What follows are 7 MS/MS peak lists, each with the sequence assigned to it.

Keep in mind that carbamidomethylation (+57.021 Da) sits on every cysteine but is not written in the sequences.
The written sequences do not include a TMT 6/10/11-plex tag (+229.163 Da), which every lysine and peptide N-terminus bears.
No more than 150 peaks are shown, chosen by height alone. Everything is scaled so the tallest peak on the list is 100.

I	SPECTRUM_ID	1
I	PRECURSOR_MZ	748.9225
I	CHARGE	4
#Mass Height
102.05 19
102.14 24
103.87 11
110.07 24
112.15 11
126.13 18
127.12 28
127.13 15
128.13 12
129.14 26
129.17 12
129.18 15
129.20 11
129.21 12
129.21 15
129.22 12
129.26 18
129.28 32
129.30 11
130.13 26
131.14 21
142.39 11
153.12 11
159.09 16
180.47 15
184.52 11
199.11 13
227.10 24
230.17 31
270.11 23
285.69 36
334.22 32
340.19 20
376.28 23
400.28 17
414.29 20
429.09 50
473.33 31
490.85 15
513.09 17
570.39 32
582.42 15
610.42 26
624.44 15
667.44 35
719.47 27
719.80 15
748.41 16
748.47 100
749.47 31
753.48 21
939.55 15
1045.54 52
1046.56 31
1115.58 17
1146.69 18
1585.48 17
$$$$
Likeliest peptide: GIPLPTGDTSPEPELLPGDPLPPPK
Confidence: good, 90%
Formula: C132[13C]8H224N28[15N]2O41
Backbone bonds with an ion: 7 of 24
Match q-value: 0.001
Peak assignments: y3++ = 285.69 | y4 = 667.44 | y3 = 570.39 | y4++ = 334.22 | tag ion = 230.17 | y2 = 473.33 | reporter = 127.12 | reporter = 130.13 | b4 = 610.42 | reporter = 129.14 | internal PGD = 270.11 | y1 = 376.28 | reporter = 131.14 | internal PEL = 340.19 | imm E = 102.05 | reporter = 126.13 | y9 = 1146.69 | b2 = 400.28 | reporter = 127.13 | a4 = 582.42 | reporter = 128.13

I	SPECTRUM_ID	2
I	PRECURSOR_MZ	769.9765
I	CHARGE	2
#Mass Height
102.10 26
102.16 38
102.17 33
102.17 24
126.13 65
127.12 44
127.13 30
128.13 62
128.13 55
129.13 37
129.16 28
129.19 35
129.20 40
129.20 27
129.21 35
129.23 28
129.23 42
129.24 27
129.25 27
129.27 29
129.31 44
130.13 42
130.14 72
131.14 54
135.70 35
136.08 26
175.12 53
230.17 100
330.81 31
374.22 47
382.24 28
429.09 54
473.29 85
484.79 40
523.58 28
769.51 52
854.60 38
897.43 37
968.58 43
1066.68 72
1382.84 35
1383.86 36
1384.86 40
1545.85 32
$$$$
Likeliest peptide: SGVPDLVALLAVR
Confidence: good, 90%
Formula: C67[13C]4H124N17[15N]O19
Backbone bonds with an ion: 5 of 12
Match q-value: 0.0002
Peak assignments: tag ion = 230.17 | b3 = 473.29 | reporter = 130.14 | y10 = 1066.68 | reporter = 126.13 | reporter = 128.13 | reporter = 128.13 | reporter = 131.14 | y1 = 175.12 | b2 = 374.22 | reporter = 127.12 | b8 = 968.58 | reporter = 130.13 | y8 = 854.60 | reporter = 129.13 | reporter = 127.13

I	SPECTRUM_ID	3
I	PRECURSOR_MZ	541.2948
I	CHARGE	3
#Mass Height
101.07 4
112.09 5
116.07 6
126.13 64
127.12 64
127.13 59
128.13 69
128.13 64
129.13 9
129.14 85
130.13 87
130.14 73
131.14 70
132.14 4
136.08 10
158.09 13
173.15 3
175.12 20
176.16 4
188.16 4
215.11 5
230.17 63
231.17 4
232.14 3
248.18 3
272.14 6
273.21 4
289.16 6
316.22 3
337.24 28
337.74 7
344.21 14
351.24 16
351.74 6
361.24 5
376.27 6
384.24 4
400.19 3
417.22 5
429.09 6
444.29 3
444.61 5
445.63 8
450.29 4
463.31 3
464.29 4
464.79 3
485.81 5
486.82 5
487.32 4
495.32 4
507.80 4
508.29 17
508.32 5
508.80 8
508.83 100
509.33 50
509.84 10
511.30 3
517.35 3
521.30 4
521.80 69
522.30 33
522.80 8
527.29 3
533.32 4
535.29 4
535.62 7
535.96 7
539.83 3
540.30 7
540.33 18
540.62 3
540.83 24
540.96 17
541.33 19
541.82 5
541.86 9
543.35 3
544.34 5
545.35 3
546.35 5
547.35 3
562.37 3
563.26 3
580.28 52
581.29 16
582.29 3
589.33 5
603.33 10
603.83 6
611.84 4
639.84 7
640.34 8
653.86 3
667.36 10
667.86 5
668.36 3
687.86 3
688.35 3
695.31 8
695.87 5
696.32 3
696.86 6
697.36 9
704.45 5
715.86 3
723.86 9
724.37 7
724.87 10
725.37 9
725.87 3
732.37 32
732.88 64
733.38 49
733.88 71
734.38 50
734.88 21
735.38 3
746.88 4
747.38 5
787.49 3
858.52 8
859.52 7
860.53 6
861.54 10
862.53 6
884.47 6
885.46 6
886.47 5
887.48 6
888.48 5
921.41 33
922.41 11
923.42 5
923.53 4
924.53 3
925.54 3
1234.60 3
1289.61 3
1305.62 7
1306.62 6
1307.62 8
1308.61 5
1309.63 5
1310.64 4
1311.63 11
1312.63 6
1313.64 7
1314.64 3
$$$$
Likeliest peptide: NKPEDYQGGR
Confidence: firm, 99%
Formula: C64[13C]8H114N18[15N]2O22
Backbone bonds with an ion: 8 of 9
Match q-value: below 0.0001
Peak assignments: reporter = 130.13 | reporter = 129.14 | reporter = 130.14 | reporter = 131.14 | reporter = 128.13 | b5++ = 521.80 | reporter = 127.12 | reporter = 126.13 | reporter = 128.13 | tag ion = 230.17 | reporter = 127.13 | y5 = 580.28 | y8 = 921.41 | b5++ isotope = 522.30 | y1 = 175.12 | y5 isotope = 581.29 | b2++ = 351.24 | b1 = 344.21 | y1-NH3 = 158.09 | y8 isotope = 922.41 | b6++ = 603.33 | imm Y = 136.08 | b7++ = 667.36 | reporter = 129.13 | b5++ 2nd isotope = 522.80 | y9++ isotope = 640.34 | y6 = 695.31 | parent-NH3+++ isotope = 535.96 | parent-NH3+++ = 535.62 | y9++ = 639.84 | b2++ isotope = 351.74 | y3-NH3 = 272.14 | b6++ isotope = 603.83 | y3 = 289.16 | b8++ = 695.87 | y8 2nd isotope = 923.42 | b7++ isotope = 667.86 | y4 = 417.22 | imm R-NH3 = 112.09 | y2-NH3 = 215.11 | imm Q = 101.07 | reporter isotope = 132.14 | b4++ = 464.29 | tag ion isotope = 231.17 | parent-H2O+++ = 535.29 | b4++ isotope = 464.79 | y4-NH3 = 400.19 | y6 isotope = 696.32 | y5 2nd isotope = 582.29 | y5-NH3 = 563.26 | b9-NH3++ = 715.86 | y2 = 232.14 | a1 = 316.22 | b7++ 2nd isotope = 668.36

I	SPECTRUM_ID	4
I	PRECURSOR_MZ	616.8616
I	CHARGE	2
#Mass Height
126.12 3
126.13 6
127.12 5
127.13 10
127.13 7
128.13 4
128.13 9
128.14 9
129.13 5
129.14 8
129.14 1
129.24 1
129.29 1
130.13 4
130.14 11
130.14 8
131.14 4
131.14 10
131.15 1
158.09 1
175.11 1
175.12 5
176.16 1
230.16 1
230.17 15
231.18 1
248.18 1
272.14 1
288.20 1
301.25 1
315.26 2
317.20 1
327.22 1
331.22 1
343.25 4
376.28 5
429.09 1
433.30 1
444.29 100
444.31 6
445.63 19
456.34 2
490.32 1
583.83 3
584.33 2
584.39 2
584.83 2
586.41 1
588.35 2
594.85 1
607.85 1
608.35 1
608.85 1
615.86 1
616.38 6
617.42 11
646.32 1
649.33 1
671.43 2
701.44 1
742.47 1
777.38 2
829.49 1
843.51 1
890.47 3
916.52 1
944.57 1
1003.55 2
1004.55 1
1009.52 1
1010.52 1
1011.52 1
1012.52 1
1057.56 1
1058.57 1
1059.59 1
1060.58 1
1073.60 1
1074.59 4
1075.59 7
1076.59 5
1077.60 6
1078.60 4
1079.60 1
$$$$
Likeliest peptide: LIQSATTNR
Confidence: good, 90%
Formula: C49[13C]4H94N15[15N]O17
Backbone bonds with an ion: 8 of 8
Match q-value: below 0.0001
Peak assignments: tag ion = 230.17 | reporter = 130.14 | reporter = 127.13 | reporter = 131.14 | reporter = 128.13 | reporter = 128.14 | reporter = 129.14 | reporter = 130.14 | reporter = 127.13 | reporter = 126.13 | y1 = 175.12 | reporter = 129.13 | reporter = 127.12 | reporter = 130.13 | b1 = 343.25 | reporter = 131.14 | reporter = 128.13 | y8 = 890.47 | reporter = 126.12 | b2 = 456.34 | a1 = 315.26 | b3 = 584.39 | y7 = 777.38 | b4 = 671.43 | parent-NH3++ = 608.35 | b5 = 742.47 | reporter = 129.14 | b7 = 944.57 | y1-NH3 = 158.09 | parent-H2O++ = 607.85 | y6 = 649.33 | b6 = 843.51 | reporter = 131.15 | tag ion isotope = 231.18 | y2-NH3 = 272.14 | parent-NH3++ isotope = 608.85

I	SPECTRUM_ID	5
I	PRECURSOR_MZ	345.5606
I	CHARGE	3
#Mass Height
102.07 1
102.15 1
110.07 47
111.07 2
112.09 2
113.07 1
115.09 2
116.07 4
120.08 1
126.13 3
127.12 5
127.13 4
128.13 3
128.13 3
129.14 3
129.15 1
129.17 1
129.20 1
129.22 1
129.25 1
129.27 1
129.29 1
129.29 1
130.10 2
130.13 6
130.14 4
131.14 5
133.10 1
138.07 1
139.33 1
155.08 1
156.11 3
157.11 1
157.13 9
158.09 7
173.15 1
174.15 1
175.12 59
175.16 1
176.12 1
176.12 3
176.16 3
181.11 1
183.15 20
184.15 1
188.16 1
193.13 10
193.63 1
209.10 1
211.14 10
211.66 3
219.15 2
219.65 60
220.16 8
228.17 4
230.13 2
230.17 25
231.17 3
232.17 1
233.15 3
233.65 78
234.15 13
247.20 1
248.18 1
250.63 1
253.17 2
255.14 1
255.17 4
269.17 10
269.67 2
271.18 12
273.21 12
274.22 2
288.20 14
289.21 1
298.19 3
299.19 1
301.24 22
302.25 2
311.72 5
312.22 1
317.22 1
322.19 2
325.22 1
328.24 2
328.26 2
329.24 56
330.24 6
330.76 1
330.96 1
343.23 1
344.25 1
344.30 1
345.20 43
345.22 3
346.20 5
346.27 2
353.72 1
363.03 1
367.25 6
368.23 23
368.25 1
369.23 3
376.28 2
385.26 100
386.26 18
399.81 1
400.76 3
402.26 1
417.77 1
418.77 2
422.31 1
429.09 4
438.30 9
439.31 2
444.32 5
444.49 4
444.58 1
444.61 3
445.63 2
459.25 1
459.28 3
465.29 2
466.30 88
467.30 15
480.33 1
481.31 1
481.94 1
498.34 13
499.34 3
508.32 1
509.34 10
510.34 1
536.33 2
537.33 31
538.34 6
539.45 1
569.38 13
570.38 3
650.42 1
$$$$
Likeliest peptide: VHAIPLR
Confidence: firm, 99%
Formula: C45[13C]4H84N13[15N]O10
Backbone bonds with an ion: 6 of 6
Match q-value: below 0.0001
Peak assignments: y3 = 385.26 | b2 = 466.30 | b2++ = 233.65 | y1 = 175.12 | b1 = 329.24 | imm H = 110.07 | b3 = 537.33 | tag ion = 230.17 | y3-NH3 = 368.23 | a1 = 301.24 | internal IP-CO = 183.15 | y3 isotope = 386.26 | b2 isotope = 467.30 | y2 = 288.20 | y4 = 498.34 | b2++ isotope = 234.15 | y5 = 569.38 | y2-NH3 = 271.18 | a3 = 509.34 | y3++ = 193.13 | internal IP = 211.14 | b3++ = 269.17 | a2 = 438.30 | y1-NH3 = 158.09 | b3 isotope = 538.34 | y3-H2O = 367.25 | b1 isotope = 330.24 | reporter = 130.13 | reporter = 127.12 | reporter = 131.14 | reporter = 127.13 | reporter = 130.14 | y4 isotope = 499.34 | reporter = 126.13 | reporter = 128.13 | y5 isotope = 570.38 | reporter = 129.14 | y1 isotope = 176.12 | reporter = 128.13 | tag ion isotope = 231.17 | y3-NH3 isotope = 369.23 | imm R-NH3 = 112.09 | a1 isotope = 302.25 | internal HAI = 322.19 | imm H isotope = 111.07 | b3++ isotope = 269.67 | a2 isotope = 439.31 | y6++ = 353.72 | a3 isotope = 510.34 | y3++ isotope = 193.63 | y2 isotope = 289.21 | internal HA-CO = 181.11 | y3-H2O isotope = 368.25 | internal IP-CO isotope = 184.15 | y4-NH3 = 481.31 | b4 = 650.42 | internal HA = 209.10 | y4-H2O = 480.33 | y1-H2O = 157.11

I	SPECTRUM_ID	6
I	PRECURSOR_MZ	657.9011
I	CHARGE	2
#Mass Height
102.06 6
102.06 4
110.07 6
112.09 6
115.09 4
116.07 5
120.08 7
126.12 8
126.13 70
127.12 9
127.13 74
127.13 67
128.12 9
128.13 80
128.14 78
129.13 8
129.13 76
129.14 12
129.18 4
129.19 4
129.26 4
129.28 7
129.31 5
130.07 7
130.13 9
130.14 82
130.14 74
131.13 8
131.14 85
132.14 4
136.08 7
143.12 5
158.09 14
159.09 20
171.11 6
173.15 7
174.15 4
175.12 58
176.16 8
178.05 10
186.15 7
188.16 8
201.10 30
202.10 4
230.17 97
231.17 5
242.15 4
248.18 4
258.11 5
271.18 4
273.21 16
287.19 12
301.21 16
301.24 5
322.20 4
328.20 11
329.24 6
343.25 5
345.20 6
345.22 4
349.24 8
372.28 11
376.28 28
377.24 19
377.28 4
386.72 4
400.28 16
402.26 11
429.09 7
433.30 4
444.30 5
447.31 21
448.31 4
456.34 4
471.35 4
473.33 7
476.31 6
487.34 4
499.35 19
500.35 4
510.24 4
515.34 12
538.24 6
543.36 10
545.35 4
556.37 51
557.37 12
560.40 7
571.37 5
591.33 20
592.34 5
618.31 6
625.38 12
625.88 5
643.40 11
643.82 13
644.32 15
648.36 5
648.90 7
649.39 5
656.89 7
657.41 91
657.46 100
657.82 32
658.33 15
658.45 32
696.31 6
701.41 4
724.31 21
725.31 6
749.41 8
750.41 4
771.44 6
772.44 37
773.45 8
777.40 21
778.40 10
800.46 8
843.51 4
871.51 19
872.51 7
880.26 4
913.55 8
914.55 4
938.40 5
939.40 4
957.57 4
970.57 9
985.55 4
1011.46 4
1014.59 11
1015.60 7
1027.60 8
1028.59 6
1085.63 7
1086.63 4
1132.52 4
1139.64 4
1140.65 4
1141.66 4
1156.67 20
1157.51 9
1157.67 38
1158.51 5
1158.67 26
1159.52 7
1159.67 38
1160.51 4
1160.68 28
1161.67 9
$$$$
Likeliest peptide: ATLQEVVGLR
Confidence: firm, 99%
Formula: C55[13C]4H104N15[15N]O17
Backbone bonds with an ion: 9 of 9
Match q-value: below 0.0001
Peak assignments: tag ion = 230.17 | reporter = 131.14 | reporter = 130.14 | reporter = 128.13 | reporter = 128.14 | reporter = 129.13 | reporter = 127.13 | reporter = 130.14 | reporter = 126.13 | reporter = 127.13 | y1 = 175.12 | b5 = 772.44 | b6 = 871.51 | a1 = 273.21 | b1 = 301.21 | y1-NH3 = 158.09 | b3 = 515.34 | b4-H2O = 625.38 | reporter = 129.14 | b4 = 643.40 | y9 = 1014.59 | b2 = 402.26 | y3-NH3 = 328.20 | y5 = 543.36 | reporter = 128.12 | b7 = 970.57 | reporter = 130.13 | reporter = 127.12 | b5 isotope = 773.45 | y8 = 913.55 | reporter = 131.13 | reporter = 129.13 | b8 = 1027.60 | reporter = 126.12 | y7 = 800.46 | y9 isotope = 1015.60 | b6 isotope = 872.51 | parent-H2O++ = 648.90 | imm R-NH3 = 112.09 | imm E = 102.06 | tag ion isotope = 231.17 | parent-NH3++ = 649.39 | a6 = 843.51 | a3 = 487.34 | y3 = 345.22 | y2-NH3 = 271.18 | reporter isotope = 132.14 | y8 isotope = 914.55

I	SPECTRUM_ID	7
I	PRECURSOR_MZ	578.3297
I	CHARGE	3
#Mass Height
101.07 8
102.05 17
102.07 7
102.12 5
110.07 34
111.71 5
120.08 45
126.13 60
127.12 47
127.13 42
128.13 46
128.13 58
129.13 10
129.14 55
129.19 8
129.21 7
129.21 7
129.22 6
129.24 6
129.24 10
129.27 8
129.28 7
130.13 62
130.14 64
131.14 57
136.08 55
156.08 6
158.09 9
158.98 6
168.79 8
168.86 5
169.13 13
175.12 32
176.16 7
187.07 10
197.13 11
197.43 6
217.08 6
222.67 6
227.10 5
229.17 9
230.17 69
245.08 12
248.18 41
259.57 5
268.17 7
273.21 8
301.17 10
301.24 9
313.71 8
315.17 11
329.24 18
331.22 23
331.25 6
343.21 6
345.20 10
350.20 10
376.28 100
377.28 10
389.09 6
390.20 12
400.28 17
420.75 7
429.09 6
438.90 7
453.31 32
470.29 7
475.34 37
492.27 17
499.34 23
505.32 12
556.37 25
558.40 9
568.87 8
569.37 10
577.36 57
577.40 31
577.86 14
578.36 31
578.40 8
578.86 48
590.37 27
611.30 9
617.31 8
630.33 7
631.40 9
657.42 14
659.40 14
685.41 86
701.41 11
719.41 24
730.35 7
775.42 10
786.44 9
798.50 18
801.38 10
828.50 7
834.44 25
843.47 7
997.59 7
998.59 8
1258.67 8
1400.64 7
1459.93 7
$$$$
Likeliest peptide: VAVGELTDEDVK
Confidence: firm, 99%
Formula: C70[13C]8H131N15[15N]2O26
Backbone bonds with an ion: 11 of 11
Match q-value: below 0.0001
Peak assignments: y1 = 376.28 | b5 = 685.41 | tag ion = 230.17 | reporter = 130.14 | reporter = 130.13 | reporter = 126.13 | reporter = 128.13 | reporter = 131.14 | reporter = 129.14 | reporter = 127.12 | reporter = 128.13 | reporter = 127.13 | y2 = 475.34 | y3 = 590.37 | b4 = 556.37 | y5 = 834.44 | y4 = 719.41 | b3 = 499.34 | b1 = 329.24 | b6 = 798.50 | b2 = 400.28 | imm E = 102.05 | y4-H2O = 701.41 | reporter = 129.13 | y1 isotope = 377.28 | a1 = 301.24

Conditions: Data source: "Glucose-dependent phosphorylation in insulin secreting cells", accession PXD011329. Material from Rattus norvegicus was analysed. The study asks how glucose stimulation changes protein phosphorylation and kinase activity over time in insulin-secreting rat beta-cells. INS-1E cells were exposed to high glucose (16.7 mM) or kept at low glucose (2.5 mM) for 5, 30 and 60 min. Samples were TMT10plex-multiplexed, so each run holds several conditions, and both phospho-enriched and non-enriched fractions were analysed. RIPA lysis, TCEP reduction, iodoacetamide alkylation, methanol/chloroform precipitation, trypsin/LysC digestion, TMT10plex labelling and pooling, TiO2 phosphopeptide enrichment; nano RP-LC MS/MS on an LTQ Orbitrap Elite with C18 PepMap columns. The protease used was trypsin. Source instrument: LTQ Orbitrap Elite.